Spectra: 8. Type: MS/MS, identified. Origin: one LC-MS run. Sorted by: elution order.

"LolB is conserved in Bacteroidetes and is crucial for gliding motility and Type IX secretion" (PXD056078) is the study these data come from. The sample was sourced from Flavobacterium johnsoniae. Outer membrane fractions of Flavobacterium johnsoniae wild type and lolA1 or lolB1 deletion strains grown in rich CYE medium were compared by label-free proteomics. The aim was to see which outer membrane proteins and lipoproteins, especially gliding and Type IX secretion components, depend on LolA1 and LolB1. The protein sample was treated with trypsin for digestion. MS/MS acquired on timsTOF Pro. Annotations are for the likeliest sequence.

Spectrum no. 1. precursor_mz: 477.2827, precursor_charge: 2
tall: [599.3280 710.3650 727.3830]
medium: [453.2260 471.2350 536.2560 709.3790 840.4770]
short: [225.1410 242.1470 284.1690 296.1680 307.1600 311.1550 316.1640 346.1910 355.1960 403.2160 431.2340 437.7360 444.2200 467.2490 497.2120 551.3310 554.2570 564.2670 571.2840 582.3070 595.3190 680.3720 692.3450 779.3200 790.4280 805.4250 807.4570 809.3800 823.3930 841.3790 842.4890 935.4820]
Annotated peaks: 242.1470 is internal-IQ; 284.1690 is y2; 316.1640 is internal-PAF; 431.2340 is y3; 444.2200 is internal-QPAF; 582.3070 is y5-NH3; 599.3280 is y5; 710.3650 is y6-NH3; 727.3830 is y6; 790.4280 is b7-NH3; 807.4570 is b7; 840.4770 is y7
Ranked matches:
#1 LIQPAFHK (99%)

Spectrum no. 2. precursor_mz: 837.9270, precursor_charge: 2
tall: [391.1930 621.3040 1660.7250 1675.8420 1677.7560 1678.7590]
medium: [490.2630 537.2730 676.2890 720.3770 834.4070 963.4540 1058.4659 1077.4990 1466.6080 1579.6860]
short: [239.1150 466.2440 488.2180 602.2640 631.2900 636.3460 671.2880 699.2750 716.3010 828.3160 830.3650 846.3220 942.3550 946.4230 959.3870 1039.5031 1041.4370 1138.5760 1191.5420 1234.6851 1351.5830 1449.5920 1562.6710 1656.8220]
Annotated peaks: 239.1150 is b2; 466.2440 is b4; 537.2730 is b5; 636.3460 is b6; 720.3770 is b7-NH3; 834.4070 is y7-NH3; 1039.5031 is y9; 1138.5760 is y10
Ranked matches:
#1 THNLAVTSAYNLNEK (90%)
Source protein: isocitrate dehydrogenase (NADP(+)) (SAMN05444388_10680, A0A1M5PWA5)

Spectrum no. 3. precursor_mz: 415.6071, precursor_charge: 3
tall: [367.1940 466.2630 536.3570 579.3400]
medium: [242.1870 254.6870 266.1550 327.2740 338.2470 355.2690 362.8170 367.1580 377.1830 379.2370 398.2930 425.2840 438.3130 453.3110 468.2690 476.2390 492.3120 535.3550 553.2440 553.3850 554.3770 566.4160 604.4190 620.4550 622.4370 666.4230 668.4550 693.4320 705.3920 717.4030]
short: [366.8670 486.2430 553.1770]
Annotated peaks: 242.1870 is b2; 327.2740 is a3; 338.2470 is b3-NH3; 355.2690 is b3; 367.1940 is y3; 466.2630 is y4; 535.3550 is b5-H2O; 579.3400 is y5
Ranked matches:
#1 KLIPTLLVYGK (99%)
Source protein: DNA-directed RNA polymerase subunit beta' (rpoC, A5FIJ4)

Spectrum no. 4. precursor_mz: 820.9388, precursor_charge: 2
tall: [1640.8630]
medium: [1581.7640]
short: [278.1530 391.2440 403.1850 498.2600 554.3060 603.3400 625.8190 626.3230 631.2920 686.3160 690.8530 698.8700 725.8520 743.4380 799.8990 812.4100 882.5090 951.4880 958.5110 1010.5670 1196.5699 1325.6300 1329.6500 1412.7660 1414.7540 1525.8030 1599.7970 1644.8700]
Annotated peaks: 278.1530 is y2; 391.2440 is y3; 403.1850 is b4; 498.2600 is b5-H2O; 554.3060 is y4; 625.8190 is b11(2+); 631.2920 is b6; 812.4100 is parent-NH3(2+); 1010.5670 is y8; 1412.7660 is y12; 1525.8030 is y13; 1640.8630 is parent
Ranked matches:
#1 DLSSLDKNTIYLMK (90%)

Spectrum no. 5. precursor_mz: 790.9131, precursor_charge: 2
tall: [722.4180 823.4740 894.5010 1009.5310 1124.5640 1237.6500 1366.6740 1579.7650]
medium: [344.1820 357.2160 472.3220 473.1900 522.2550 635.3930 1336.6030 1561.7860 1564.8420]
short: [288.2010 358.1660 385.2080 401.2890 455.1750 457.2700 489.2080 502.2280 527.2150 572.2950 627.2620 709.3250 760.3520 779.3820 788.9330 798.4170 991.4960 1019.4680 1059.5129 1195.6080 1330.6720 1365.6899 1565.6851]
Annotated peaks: 288.2010 is y2; 344.1820 is b3; 401.2890 is y3; 457.2700 is b4; 472.3220 is y4; 473.1900 is internal-ELDD; 572.2950 is b5; 635.3930 is y5; 722.4180 is y6; 823.4740 is y7; 894.5010 is y8; 1009.5310 is y9; 1124.5640 is y10; 1237.6500 is y11; 1366.6740 is y12
Ranked matches:
#1 TIELDDATSYALLR (99%)

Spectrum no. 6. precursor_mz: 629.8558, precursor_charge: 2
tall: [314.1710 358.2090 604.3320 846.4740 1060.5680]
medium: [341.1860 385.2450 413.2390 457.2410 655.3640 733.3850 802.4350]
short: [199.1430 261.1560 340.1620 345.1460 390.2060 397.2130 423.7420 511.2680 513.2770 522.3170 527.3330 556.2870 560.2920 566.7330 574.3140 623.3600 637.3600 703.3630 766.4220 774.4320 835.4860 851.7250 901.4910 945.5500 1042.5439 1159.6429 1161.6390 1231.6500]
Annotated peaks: 199.1430 is b2; 261.1560 is y2; 314.1710 is b3; 341.1860 is y3-NH3; 358.2090 is y3; 385.2450 is a4; 413.2390 is b4; 423.7420 is y7(2+); 637.3600 is b6-H2O; 655.3640 is b6; 733.3850 is y6; 802.4350 is b7; 846.4740 is y7; 901.4910 is b8; 945.5500 is y8; 1042.5439 is y9-H2O; 1060.5680 is y9; 1159.6429 is y10
Ranked matches:
#1 VVDVLEFVPNK (99%)

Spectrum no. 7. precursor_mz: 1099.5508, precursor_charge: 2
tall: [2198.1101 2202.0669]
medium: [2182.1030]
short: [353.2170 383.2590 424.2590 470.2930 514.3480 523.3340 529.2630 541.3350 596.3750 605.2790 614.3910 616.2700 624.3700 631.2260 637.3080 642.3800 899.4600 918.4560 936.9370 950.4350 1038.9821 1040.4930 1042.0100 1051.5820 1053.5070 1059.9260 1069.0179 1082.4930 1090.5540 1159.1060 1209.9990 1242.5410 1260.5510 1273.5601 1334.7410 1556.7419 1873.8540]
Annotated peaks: 383.2590 is b4; 470.2930 is b5; 523.3340 is b6-H2O; 541.3350 is b6; 605.2790 is y5; 624.3700 is b7-H2O; 642.3800 is b7; 936.9370 is y17(2+); 1090.5540 is parent-H2O(2+); 1242.5410 is y10-NH3; 1556.7419 is y13
Ranked matches:
#1 VLLGSATPSIETYFNTQNDK (90%)

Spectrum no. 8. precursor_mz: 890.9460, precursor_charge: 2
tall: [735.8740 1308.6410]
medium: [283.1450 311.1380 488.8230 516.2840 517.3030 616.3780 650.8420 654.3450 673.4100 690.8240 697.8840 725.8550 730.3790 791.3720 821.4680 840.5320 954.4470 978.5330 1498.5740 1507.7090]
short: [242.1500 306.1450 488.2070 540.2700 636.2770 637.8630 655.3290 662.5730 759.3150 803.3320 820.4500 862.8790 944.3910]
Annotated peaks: 283.1450 is a2; 306.1450 is internal-SAF; 311.1380 is b2; 517.3030 is y4; 616.3780 is y5; 654.3450 is y12(2+); 673.4100 is y6; 735.8740 is y13(2+); 803.3320 is b6; 978.5330 is y9
Ranked matches:
#1 FYYPTMSAFGVLQTR (90%)
Source protein: Outer membrane protein TolC (SAMN05444388_10738, A0A1M5QIE3)